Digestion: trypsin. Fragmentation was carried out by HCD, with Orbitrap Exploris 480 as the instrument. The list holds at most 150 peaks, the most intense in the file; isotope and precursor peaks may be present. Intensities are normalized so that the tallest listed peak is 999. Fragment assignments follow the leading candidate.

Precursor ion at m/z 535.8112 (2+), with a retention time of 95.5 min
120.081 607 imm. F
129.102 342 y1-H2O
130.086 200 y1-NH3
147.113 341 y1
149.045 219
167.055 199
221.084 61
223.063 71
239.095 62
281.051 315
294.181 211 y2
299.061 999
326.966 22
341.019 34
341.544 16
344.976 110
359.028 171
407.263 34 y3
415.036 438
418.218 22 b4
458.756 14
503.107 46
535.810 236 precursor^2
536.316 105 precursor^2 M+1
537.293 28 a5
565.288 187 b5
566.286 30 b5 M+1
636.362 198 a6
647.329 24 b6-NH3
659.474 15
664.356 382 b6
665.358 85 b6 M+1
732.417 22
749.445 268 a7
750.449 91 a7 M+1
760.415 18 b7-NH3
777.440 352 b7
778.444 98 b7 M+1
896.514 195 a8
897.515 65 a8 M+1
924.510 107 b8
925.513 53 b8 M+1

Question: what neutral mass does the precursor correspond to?
Applying (m/z − 1.00728) × 2 yields 1069.608 Da.

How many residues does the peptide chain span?
The peptide has 9 residues.

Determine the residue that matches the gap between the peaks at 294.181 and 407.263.
Gap: 113.082 | Match: leucine or isoleucine (L/I) | Residue mass: 113.084

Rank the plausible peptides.
RGFGFVLFK (0.99)